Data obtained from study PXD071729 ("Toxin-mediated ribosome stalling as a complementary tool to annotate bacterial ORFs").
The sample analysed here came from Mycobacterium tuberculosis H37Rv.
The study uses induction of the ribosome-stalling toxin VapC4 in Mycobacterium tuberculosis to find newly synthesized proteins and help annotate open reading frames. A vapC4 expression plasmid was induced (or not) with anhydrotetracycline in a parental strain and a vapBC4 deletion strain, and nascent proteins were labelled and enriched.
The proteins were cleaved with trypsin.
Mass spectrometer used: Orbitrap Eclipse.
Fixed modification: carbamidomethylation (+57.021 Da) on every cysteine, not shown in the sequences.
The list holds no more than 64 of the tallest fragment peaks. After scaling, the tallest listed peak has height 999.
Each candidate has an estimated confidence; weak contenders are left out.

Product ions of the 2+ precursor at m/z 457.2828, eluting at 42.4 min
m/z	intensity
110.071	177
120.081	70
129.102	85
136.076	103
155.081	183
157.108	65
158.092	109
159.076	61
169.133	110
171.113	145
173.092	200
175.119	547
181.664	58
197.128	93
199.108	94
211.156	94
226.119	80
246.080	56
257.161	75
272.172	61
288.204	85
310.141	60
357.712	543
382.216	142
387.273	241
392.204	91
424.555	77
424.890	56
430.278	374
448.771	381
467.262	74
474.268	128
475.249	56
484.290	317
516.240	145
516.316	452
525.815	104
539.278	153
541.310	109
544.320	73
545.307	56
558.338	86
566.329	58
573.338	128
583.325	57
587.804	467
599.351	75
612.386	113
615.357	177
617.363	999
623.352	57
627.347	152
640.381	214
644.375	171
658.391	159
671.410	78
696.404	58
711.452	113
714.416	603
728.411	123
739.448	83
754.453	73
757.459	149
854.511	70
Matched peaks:
y1: 175.119
y4: 430.278
y5: 545.307
y6: 658.391
y7: 757.459
b4: 484.290
b5: 541.310
b6: 640.381
b7: 739.448
y1-H2O: 157.108
y1-NH3: 158.092
y2-NH3: 257.161
b4-NH3: 467.262
b6-NH3: 623.352
a6: 612.386
a7: 711.452
prec-NH3++: 448.771
Top candidate: RVLDGVVR - 99%
PTMs: none
Elemental formula: C39H72N14O11
Monoisotopic mass: 912.5505 Da
Cleavages seen: 7 of 7
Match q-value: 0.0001
From protein: Phosphoribosylformylglycinamidine synthase subunit PurL (purL, P9WHL7)
Precursor neutral mass: 912.551 Da
Residues whose order the peaks leave open: none
Further peaks fit a co-eluting peptide: EAPTEVIR, 2+, precursor 457.75. Ions: y2 288.204, y3 387.273, y4 516.316, y5 617.363, y6 714.416